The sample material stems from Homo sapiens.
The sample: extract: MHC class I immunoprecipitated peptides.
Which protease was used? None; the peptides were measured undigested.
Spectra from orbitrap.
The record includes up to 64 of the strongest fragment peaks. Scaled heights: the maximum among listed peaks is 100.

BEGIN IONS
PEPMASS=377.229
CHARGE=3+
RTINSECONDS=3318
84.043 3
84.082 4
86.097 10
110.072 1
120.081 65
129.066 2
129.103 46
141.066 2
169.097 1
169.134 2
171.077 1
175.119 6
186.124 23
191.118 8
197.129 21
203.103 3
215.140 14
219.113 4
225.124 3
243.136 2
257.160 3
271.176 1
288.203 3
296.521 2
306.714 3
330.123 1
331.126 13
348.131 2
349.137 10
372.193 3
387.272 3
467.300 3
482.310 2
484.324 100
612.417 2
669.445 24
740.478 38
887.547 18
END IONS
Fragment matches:
175.119,y_1
288.203,y_2
387.272,y_3
484.324,y_4
612.417,y_5
306.714,y_5(2+)
669.445,y_6
740.478,y_7
887.547,y_8
296.521,y_8(3+)
243.136,b_2
271.176,y_2-NH3
467.300,y_4-NH3
225.124,b_2-H2O
372.193,b_3-H2O
215.140,a_2
129.066,int AG
169.134,int PV-CO
186.124,int GK
191.118,int FA-CO
197.129,int PV
219.113,int FA
257.160,int AGK
84.043,E-H2O immonium
84.082,K-NH3 immonium
86.097,L/I immonium
120.081,F immonium
Call: ELFAGKPVLR (firm)
Modified residues: none; Calculated mass: 1128.6655 Da; Share of listed intensity explained: 82%; Source protein: Magnesium transporter NIPA2 (NIPA2, Q8N8Q9); Location: 205-214; Organism: Homo sapiens; Neutral mass: 1128.665 Da